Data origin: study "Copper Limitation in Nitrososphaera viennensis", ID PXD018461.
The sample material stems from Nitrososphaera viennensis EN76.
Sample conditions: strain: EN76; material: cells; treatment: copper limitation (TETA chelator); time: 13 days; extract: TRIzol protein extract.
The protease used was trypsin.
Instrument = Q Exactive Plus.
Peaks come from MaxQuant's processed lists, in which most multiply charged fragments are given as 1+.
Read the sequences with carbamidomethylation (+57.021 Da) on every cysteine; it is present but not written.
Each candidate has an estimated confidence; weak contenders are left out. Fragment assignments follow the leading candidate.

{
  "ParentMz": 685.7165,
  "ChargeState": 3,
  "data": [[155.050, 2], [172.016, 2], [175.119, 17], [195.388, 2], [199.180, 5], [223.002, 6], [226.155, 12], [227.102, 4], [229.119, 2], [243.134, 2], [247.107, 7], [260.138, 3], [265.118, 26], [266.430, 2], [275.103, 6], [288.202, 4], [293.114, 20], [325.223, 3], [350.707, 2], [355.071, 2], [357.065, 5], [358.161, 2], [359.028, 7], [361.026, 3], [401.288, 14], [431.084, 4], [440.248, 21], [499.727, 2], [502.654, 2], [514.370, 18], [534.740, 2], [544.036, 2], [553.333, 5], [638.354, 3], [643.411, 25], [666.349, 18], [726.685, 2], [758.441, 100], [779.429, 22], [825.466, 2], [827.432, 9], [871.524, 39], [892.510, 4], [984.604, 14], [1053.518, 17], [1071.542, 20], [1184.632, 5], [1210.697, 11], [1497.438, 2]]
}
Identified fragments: y1 at 175.119, y2 at 288.202, y3 at 401.288, y4 at 514.370, y5 at 643.411, y6 at 758.441, y7 at 871.524, y8 at 984.604, y10 at 1210.697, y14²⁺ at 825.466, b2 at 293.114, b9 at 1071.542, b10 at 1184.632, b2-H2O at 275.103, b7-H2O at 827.432, b9-H2O at 1053.518, a2 at 265.118, int PK at 226.155, int PE at 227.102, int ID at 229.119, int EL at 243.134, int PKV at 325.223, int IDE at 358.161, int PKVD at 440.248, int PKVDPE at 666.349
Best match: EYLPKVDPELIDELLLR
Match confidence: 99%
Modifications: none
Monoisotopic mass: 2054.1300 Da
Precursor error: -1.1 ppm
Explained intensity: 81%
Bonds covered: 11 of 16
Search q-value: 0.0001
Protein's organism: Nitrososphaera viennensis
Observed mass: 2054.128 Da